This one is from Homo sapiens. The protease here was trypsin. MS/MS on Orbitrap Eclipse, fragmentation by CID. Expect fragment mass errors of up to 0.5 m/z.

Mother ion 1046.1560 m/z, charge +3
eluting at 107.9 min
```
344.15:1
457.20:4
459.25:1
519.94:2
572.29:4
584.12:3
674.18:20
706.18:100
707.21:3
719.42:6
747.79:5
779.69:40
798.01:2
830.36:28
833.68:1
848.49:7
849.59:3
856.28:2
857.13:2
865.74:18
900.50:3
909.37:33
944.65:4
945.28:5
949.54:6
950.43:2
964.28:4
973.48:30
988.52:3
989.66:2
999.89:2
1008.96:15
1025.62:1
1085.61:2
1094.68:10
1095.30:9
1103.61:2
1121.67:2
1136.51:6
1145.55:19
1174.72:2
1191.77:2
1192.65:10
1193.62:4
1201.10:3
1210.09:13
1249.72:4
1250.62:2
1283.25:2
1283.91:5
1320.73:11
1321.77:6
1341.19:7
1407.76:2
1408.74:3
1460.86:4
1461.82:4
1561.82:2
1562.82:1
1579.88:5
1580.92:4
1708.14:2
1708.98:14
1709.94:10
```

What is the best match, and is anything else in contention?
(ac)-ADDLDFETGDAGASATFPM(ox)QC(cam)SALRK(tmtpro)
Estimated probability: 99%

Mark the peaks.
706.18  y9²⁺
779.69  y10²⁺
909.37  y13²⁺
973.48  y15²⁺
830.36  b7-H2O or y11²⁺
1145.55  y19²⁺
865.74  y12²⁺
1008.96  y16²⁺ or y25³⁺
1320.73  b13
1094.68  y18²⁺
1192.65  b11
848.49  b7
719.42  b6
1321.77  b13+i
949.54  b8
1579.88  b16
457.20  b4
1580.92  b16+i
572.29  b5
1193.62  b11+i
1249.72  b12
944.65  y14²⁺
988.52  b9-H2O
849.59  b7+i
584.12  y7²⁺
1250.62  b12+i
1561.82  b16-H2O
1283.25  y21²⁺
950.43  b8+i
1407.76  b14
989.66  b9-H2O+i
1562.82  b16-H2O+i

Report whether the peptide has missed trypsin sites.
Yes; the enzyme missed 1, after R25.

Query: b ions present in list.
b4, b5, b6, b7, b8, b11, b12, b13, b14 and b16.